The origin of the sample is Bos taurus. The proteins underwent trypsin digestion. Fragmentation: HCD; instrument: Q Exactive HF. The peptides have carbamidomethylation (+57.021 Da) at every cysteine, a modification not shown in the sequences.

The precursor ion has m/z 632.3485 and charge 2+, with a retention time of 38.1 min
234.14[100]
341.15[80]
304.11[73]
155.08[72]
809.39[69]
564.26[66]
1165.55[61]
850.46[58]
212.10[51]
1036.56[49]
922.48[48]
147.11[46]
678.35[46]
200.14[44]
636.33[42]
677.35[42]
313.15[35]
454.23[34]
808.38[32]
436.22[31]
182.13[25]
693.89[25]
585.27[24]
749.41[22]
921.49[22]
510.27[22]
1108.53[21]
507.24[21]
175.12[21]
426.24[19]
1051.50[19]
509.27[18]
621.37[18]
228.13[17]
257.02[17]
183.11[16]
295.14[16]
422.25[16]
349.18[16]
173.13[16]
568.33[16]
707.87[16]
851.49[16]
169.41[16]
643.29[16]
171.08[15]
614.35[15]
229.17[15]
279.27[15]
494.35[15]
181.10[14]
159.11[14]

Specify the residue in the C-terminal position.
Residue: arginine (R).

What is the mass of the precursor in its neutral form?
The m/z less the proton mass (1.00728), all multiplied by 2, is 1262.682 Da.

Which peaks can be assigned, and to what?
175.12: y1, 636.33: y6, 749.41: y7, 850.46: y8, 1036.56: y10, 568.33: y11²⁺, 228.13: b2, 510.27: y10-NH3²⁺, 200.14: a2

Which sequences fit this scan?
QVSVTLSSSSIR
Confidence: 99%

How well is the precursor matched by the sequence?
The theoretical m/z is 632.3488, which gives an error of -0.5 ppm.